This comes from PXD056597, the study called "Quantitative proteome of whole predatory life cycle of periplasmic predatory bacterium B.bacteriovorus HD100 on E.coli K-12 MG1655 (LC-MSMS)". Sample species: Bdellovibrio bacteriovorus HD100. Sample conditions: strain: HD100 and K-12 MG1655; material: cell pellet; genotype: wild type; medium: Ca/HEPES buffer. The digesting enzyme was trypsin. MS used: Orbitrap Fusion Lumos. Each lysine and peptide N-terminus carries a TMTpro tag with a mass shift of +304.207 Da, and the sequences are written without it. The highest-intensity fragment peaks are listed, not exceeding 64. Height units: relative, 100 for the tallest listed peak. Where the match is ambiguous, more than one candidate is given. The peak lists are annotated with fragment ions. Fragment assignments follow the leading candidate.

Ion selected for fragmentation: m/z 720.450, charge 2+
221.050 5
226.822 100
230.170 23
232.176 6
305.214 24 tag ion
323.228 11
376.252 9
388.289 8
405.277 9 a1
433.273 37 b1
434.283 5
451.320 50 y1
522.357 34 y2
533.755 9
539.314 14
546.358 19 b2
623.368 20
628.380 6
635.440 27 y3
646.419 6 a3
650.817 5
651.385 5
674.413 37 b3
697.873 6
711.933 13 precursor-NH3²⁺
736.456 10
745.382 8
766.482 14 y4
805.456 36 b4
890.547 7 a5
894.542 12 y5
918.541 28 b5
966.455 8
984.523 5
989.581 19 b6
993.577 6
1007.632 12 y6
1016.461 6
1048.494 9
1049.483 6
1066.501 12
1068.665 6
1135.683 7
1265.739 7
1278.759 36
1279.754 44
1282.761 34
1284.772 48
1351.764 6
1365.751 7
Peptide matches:
1. QLQMLAK, secure
Explained intensity: 43%
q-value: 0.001
Order not shown by the fragments: none